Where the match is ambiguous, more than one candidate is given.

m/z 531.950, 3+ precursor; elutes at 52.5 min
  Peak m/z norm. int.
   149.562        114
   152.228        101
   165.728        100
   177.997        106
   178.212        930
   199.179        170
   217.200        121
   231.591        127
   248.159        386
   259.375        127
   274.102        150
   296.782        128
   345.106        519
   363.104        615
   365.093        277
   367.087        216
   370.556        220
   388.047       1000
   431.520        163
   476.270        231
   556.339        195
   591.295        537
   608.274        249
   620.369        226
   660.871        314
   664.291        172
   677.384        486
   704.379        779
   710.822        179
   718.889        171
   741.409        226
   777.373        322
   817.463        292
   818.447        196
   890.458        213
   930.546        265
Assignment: [Carbamidomethyl]-TDFDKLIIDVETK
Chance of being right: 0.70
Observed mass: 1592.828 Da
Peak identities: 248.159 is y(2) | 274.102 is b(2) | 476.270 is y(4) | 591.295 is y(5) | 660.871 is y(11)++ | 664.291 is b(5) | 704.379 is y(6) | 777.373 is b(6) | 817.463 is y(7) | 890.458 is b(7) | 930.546 is y(8)

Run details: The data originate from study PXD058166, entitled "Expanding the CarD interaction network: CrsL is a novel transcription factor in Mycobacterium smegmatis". The sample material stems from Mycolicibacterium smegmatis. Conditions of this sample: material: cells; genotype: CarD-FLAG; treatment: anhydrotetracycline induction; dose: 1 ng/mL anhydrotetracycline; time: stationary phase (24 h); medium: Middlebrook 7H9 with 0.2% glycerol and 0.05% Tween 80; extract: anti-FLAG immunoprecipitation eluate. The proteins had been digested by trypsin. Fragmentation by HCD; spectra measured on Orbitrap Fusion Lumos.